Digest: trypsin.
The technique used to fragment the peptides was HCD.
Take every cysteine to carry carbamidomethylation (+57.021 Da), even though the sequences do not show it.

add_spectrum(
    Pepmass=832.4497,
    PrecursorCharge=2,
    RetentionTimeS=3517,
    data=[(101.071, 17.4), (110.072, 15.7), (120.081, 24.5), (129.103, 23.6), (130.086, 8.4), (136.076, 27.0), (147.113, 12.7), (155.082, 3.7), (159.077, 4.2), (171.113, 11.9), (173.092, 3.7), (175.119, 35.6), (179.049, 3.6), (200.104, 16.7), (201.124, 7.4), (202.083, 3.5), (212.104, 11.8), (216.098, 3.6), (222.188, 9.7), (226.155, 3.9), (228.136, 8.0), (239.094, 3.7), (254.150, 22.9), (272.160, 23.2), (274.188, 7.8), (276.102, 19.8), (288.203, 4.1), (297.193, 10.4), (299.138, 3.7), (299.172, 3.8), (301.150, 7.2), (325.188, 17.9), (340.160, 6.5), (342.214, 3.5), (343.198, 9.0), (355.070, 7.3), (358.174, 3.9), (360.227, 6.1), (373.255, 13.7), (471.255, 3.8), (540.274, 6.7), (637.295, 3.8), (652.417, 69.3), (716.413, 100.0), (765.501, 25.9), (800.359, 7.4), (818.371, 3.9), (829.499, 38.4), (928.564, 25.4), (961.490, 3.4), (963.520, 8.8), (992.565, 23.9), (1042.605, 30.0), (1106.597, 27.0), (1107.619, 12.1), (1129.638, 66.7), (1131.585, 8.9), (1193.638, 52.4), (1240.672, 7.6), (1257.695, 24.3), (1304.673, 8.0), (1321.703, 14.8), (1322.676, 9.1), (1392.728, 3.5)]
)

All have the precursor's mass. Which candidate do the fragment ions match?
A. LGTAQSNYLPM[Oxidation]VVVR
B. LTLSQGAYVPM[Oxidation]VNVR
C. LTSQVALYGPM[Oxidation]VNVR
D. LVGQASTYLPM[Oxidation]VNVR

A, which is LGTAQSNYLPM[Oxidation]VVVR. b and y ions matched to peaks: 14 for A, 2 for B, 2 for C and 2 for D.

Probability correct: 99%
Marked peaks: 101.071 is immonium Q, 136.076 is immonium Y, 155.082 is internal-TA-18, 159.077 is internal-GT, 171.113 is b2, 173.092 is internal-TA, 175.119 is y1, 200.104 is internal-AQ, 202.083 is internal-SN, 216.098 is internal-QS, 254.150 is b3-18, 272.160 is b3, 274.188 is y2, 301.150 is internal-TAQ, 325.188 is b4-18, 343.198 is b4, 358.174 is internal-GTAQ, 373.255 is y3, 471.255 is b5, 540.274 is b6-18, 652.417 is y6-64, 716.413 is y6, 765.501 is y7-64, 818.371 is b8-17, 829.499 is y7, 928.564 is y8-64, 992.565 is y8, 1042.605 is y9-64, 1106.597 is y9, 1129.638 is y10-64, 1193.638 is y10, 1257.695 is y11-64, 1304.673 is y11-17, 1321.703 is y11, 1392.728 is y12